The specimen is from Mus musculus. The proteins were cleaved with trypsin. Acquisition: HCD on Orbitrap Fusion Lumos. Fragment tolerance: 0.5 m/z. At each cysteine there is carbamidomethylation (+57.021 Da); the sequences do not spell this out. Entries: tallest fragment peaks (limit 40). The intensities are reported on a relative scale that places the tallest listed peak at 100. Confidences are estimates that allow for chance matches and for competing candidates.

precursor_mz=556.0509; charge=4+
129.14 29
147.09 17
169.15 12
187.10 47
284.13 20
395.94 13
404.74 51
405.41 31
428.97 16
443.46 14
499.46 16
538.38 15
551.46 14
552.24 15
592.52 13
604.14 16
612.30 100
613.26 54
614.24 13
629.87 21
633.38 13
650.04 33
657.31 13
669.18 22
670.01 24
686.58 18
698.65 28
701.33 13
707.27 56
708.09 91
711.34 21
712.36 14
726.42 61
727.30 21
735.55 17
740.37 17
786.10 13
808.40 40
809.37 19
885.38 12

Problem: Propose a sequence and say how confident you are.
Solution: KVDKQTALLDADDPVSQLHK
Estimated confidence: 0.99

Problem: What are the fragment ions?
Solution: 129.14 -> y1-H2O | 147.09 -> y1 | 284.13 -> y2 | 404.74 -> y7²⁺ | 499.46 -> b9²⁺ | 551.46 -> parent-H2O⁴⁺ | 592.52 -> b11²⁺ | 612.30 -> y5 | 613.26 -> y5 iso1 | 650.04 -> b12²⁺ | 669.18 -> y12²⁺ | 707.27 -> b13²⁺ | 711.34 -> y6 | 808.40 -> y7 | 809.37 -> y7 iso1

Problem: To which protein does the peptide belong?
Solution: Recombining binding protein suppressor of hairless (Rbpj, P31266), residues 292 to 311.